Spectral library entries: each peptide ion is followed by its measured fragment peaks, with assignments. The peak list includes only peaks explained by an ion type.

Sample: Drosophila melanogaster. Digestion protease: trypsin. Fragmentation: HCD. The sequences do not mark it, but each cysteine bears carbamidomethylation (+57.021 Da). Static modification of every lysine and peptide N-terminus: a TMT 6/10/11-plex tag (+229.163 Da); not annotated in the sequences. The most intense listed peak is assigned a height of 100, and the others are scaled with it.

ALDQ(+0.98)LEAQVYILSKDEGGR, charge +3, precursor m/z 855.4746
136.08 / 48 <imm(Y)>
158.09 / 9 <y1-NH3>
175.12 / 24 <y1>
230.17 / 100 <cleaved tag>
273.21 / 9 <a1>
289.16 / 12 <y3>
301.21 / 10 <b1>
414.29 / 8 <b2>
418.21 / 27 <y4>
529.32 / 21 <b3>
658.36 / 27 <b4>
771.45 / 20 <b5>
900.49 / 21 <b6>
971.52 / 10 <b7>
972.53 / 11 <b7 iso1>
1090.61 / 9 <y8>
1099.59 / 12 <b8>
1203.69 / 6 <y9>
1366.75 / 7 <y10>
Reliability: 99%